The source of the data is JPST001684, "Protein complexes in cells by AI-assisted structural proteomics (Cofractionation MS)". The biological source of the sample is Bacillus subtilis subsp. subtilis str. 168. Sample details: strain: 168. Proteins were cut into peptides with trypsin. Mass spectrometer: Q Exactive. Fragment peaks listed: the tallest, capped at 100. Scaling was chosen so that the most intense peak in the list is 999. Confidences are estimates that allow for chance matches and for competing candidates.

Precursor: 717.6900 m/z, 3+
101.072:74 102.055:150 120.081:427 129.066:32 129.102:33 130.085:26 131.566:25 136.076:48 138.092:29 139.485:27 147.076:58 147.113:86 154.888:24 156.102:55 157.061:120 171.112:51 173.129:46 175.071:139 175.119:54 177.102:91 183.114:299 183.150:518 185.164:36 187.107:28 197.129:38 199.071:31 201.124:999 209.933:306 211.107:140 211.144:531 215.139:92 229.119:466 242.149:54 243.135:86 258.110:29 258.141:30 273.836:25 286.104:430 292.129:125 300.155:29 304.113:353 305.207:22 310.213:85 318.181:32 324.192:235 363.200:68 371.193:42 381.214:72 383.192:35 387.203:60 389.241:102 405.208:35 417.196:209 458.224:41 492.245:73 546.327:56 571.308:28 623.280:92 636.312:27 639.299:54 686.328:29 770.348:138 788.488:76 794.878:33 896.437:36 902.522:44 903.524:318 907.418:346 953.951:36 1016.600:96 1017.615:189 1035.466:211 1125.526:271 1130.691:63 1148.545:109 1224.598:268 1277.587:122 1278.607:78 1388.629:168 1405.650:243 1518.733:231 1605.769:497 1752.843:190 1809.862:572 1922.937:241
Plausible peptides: {"EVLGFSLQELQHFMETSR": "99%"}
Modifications: none; Monoisotopic mass: 2150.0466 Da; Bonds covered: 15 of 17; Protein match: HTH-type transcriptional regulator YfmP (yfmP, O06474); Location: 58-75; Precursor neutral mass: 2150.048 Da; Order not fixed by the main ion series: E1-V2, T16-S17
Identified fragments: 201.12 a2+ | 1809.86 y15+ | 1605.77 y13+ | 229.12 b2+ | 120.08 imm F | 907.42 y7+ | 1405.65 y11+ | 1922.94 y16+ | 324.19 b3-H2O+ | 1518.73 y12+ | 1035.47 y8+ | 1752.84 y14+ | 1388.63 y11-NH3+ | 102.06 a1+ | 211.11 b2-H2O+ | 770.35 y6+ | 292.13 internal-GFS | 1277.59 y10+ | 1148.55 y9+ | 215.14 internal-EL-CO | 623.28 y5+ | 243.14 internal-EL | 101.07 imm Q | 492.25 y4+ | 381.21 b4-H2O+ | 363.20 y3+ | 242.15 internal-LQ | 639.30 y10++ | 175.12 y1+ | 171.11 internal-LG | 371.19 internal-LQE | 458.22 internal-SLQE | 896.44 y15-H2O++ | 794.88 y13-NH3++ | 318.18 internal-LGF | 258.11 internal-QE